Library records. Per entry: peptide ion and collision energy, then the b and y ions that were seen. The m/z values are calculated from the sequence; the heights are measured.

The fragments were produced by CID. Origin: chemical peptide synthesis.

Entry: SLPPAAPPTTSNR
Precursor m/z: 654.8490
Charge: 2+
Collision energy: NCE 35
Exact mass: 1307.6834
| m/e | Intensity | Annotation |
| ---: | ---: | ---: |
| 201.123 | 0.01 | b2 |
| 298.176 | 0.01 | b3 |
| 338.175 | 0.01 | y6^2+ |
| 376.194 | 0.01 | y3 |
| 386.701 | 0.01 | y7^2+ |
| 395.229 | 0.01 | b4 |
| 422.220 | 0.01 | y8^2+ |
| 466.266 | 0.01 | b5 |
| 477.242 | 0.01 | y4 |
| 506.265 | 0.01 | y10^2+ |
| 537.303 | 0.06 | b6 |
| 554.791 | 1.00 | y11^2+ |
| 578.289 | 0.01 | y5 |
| 611.333 | 0.01 | y12^2+ |
| 634.356 | 0.01 | b7 |
| 675.342 | 0.01 | y6 |
| 731.409 | 0.01 | b8 |
| 772.395 | 0.07 | y7 |
| 832.456 | 0.01 | b9 |
| 843.432 | 0.01 | y8 |
| 914.469 | 0.01 | y9 |
| 933.504 | 0.01 | b10 |
| 1011.522 | 0.02 | y10 |
| 1020.536 | 0.01 | b11 |
| 1108.575 | 0.01 | y11 |
| 1134.579 | 0.01 | b12 |
//

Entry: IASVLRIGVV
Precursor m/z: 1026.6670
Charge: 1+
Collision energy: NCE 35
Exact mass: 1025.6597
| m/e | Intensity | Annotation |
| ---: | ---: | ---: |
| 371.229 | 0.05 | b4 |
| 387.260 | 0.01 | y4 |
| 484.313 | 0.05 | b5 |
| 543.361 | 0.04 | y5 |
| 640.414 | 0.42 | b6 |
| 656.445 | 0.05 | y6 |
| 753.498 | 0.10 | b7 |
| 755.514 | 0.06 | y7 |
| 810.520 | 0.11 | b8 |
| 842.546 | 0.06 | y8 |
| 909.588 | 1.00 | b9 |
| 913.583 | 0.03 | y9 |
//

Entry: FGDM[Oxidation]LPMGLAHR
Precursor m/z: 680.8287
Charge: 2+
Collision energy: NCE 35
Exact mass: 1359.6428
| m/e | Intensity | Annotation |
| ---: | ---: | ---: |
| 205.097 | 0.01 | b2 |
| 312.178 | 0.06 | y2 |
| 320.124 | 0.06 | b3 |
| 383.215 | 0.13 | y3 |
| 391.211 | 0.02 | y7^2+ |
| 467.159 | 0.05 | b4 |
| 496.299 | 0.04 | y4 |
| 521.270 | 0.14 | y9^2+ |
| 553.320 | 0.16 | y5 |
| 578.784 | 0.11 | y10^2+ |
| 580.244 | 0.19 | b5 |
| 607.294 | 0.11 | y11^2+ |
| 677.296 | 0.01 | b6 |
| 684.361 | 0.01 | y6 |
| 781.414 | 1.00 | y7 |
| 808.337 | 0.04 | b7 |
| 865.358 | 0.03 | b8 |
| 894.498 | 0.13 | y8 |
| 978.442 | 0.05 | b9 |
| 1041.533 | 0.02 | y9 |
| 1049.479 | 0.05 | b10 |
| 1156.560 | 0.01 | y10 |
| 1186.538 | 0.15 | b11 |
| 1213.582 | 0.01 | y11 |
//

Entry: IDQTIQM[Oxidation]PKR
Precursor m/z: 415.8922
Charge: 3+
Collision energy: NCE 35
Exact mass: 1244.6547
| m/e | Intensity | Annotation |
| ---: | ---: | ---: |
| 152.111 | 0.01 | y2^2+ |
| 175.119 | 0.01 | y1 |
| 200.637 | 0.01 | y3^2+ |
| 229.118 | 0.36 | b2 |
| 274.155 | 0.03 | y4^2+ |
| 303.214 | 0.01 | y2 |
| 338.184 | 0.18 | y5^2+ |
| 357.177 | 0.10 | b3 |
| 394.726 | 0.36 | y6^2+ |
| 400.267 | 0.02 | y3 |
| 445.250 | 0.66 | y7^2+ |
| 458.225 | 0.05 | b4 |
| 509.279 | 0.87 | y8^2+ |
| 536.279 | 0.01 | b9^2+ |
| 547.302 | 0.01 | y4 |
| 566.793 | 1.00 | y9^2+ |
| 571.309 | 0.04 | b5 |
| 675.361 | 0.01 | y5 |
| 699.367 | 0.01 | b6 |
| 788.445 | 0.01 | y6 |
| 889.492 | 0.01 | y7 |
//

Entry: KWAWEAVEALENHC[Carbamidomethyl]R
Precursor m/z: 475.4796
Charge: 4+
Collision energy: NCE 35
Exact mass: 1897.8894
| m/e | Intensity | Annotation |
| ---: | ---: | ---: |
| 158.074 | 0.01 | y3^3+ |
| 158.094 | 0.01 | b2^2+ |
| 168.078 | 0.01 | y2^2+ |
| 175.119 | 0.01 | y1 |
| 196.089 | 0.01 | y4^3+ |
| 236.608 | 0.01 | y3^2+ |
| 276.798 | 0.01 | y6^3+ |
| 286.653 | 0.07 | b4^2+ |
| 293.629 | 0.02 | y4^2+ |
| 300.477 | 0.01 | y7^3+ |
| 315.182 | 0.01 | b2 |
| 335.150 | 0.01 | y2 |
| 343.491 | 0.07 | y8^3+ |
| 351.174 | 0.23 | b5^2+ |
| 358.151 | 0.06 | y5^2+ |
| 376.514 | 0.33 | y9^3+ |
| 386.692 | 0.33 | b6^2+ |
| 400.193 | 0.32 | y10^3+ |
| 414.693 | 0.18 | y6^2+ |
| 436.227 | 0.47 | b7^2+ |
| 443.207 | 0.09 | y11^3+ |
| 450.211 | 0.37 | y7^2+ |
| 500.748 | 0.09 | b8^2+ |
| 505.233 | 0.02 | y12^3+ |
| 514.733 | 1.00 | y8^2+ |
| 522.256 | 0.01 | b13^3+ |
| 536.267 | 0.06 | b9^2+ |
| 564.267 | 0.42 | y9^2+ |
| 572.298 | 0.12 | b4 |
| 586.251 | 0.01 | y4 |
| 590.939 | 0.04 | y14^3+ |
| 592.809 | 0.03 | b10^2+ |
| 599.785 | 0.69 | y10^2+ |
| 657.330 | 0.01 | b11^2+ |
| 664.307 | 0.04 | y11^2+ |
| 701.341 | 0.17 | b5 |
| 715.294 | 0.01 | y5 |
| 757.346 | 0.01 | y12^2+ |
| 772.378 | 0.26 | b6 |
| 828.378 | 0.01 | y6 |
| 862.896 | 0.01 | b14^2+ |
| 871.446 | 0.04 | b7 |
| 899.415 | 0.01 | y7 |
| 1000.489 | 0.01 | b8 |
//

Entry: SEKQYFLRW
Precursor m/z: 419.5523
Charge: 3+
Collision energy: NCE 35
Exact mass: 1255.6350
| m/e | Intensity | Annotation |
| ---: | ---: | ---: |
| 173.092 | 0.01 | b3^2+ |
| 181.103 | 0.01 | y2^2+ |
| 205.097 | 0.07 | y1 |
| 217.082 | 0.09 | b2 |
| 237.121 | 0.01 | b4^2+ |
| 237.645 | 0.05 | y3^2+ |
| 311.179 | 0.19 | y4^2+ |
| 318.653 | 0.07 | b5^2+ |
| 345.177 | 0.03 | b3 |
| 361.198 | 0.22 | y2 |
| 392.187 | 0.35 | b6^2+ |
| 392.711 | 0.35 | y5^2+ |
| 448.729 | 0.03 | b7^2+ |
| 473.235 | 0.08 | b4 |
| 474.282 | 1.00 | y3 |
| 520.787 | 0.40 | y7^2+ |
| 526.780 | 0.20 | b8^2+ |
| 585.309 | 0.06 | y8^2+ |
| 621.351 | 0.31 | y4 |
| 636.299 | 0.16 | b5 |
| 783.367 | 0.03 | b6 |
| 784.414 | 0.03 | y5 |
| 896.451 | 0.01 | b7 |
| 912.473 | 0.01 | y6 |
//

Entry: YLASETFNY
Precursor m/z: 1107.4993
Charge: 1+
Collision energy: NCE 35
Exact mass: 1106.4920
| m/e | Intensity | Annotation |
| ---: | ---: | ---: |
| 348.192 | 0.04 | b3 |
| 435.224 | 0.02 | b4 |
| 443.193 | 0.04 | y3 |
| 544.240 | 0.20 | y4 |
| 564.266 | 0.21 | b5 |
| 665.314 | 0.29 | b6 |
| 673.283 | 0.09 | y5 |
| 760.315 | 0.27 | y6 |
| 812.383 | 0.44 | b7 |
| 831.352 | 0.30 | y7 |
| 926.425 | 1.00 | b8 |
| 944.436 | 0.65 | y8 |
//

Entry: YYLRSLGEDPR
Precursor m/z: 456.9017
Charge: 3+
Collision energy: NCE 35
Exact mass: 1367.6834
| m/e | Intensity | Annotation |
| ---: | ---: | ---: |
| 175.119 | 0.02 | y1 |
| 194.103 | 0.01 | y3^2+ |
| 272.172 | 0.90 | y2 |
| 287.135 | 0.01 | y5^2+ |
| 298.663 | 0.01 | b4^2+ |
| 327.134 | 0.14 | b2 |
| 342.179 | 0.01 | b5^2+ |
| 387.193 | 0.01 | y7^2+ |
| 387.199 | 0.01 | y3 |
| 398.721 | 0.06 | b6^2+ |
| 427.232 | 0.01 | b7^2+ |
| 440.218 | 0.02 | b3 |
| 465.244 | 0.01 | y8^2+ |
| 491.753 | 0.03 | b8^2+ |
| 516.241 | 0.01 | y4 |
| 521.786 | 0.36 | y9^2+ |
| 549.267 | 1.00 | b9^2+ |
| 573.263 | 0.09 | y5 |
| 596.319 | 0.01 | b4 |
| 603.317 | 0.04 | y10^2+ |
| 683.351 | 0.01 | b5 |
| 686.347 | 0.01 | y6 |
| 773.379 | 0.01 | y7 |
| 796.435 | 0.05 | b6 |
| 853.457 | 0.01 | b7 |
| 982.499 | 0.01 | b8 |
//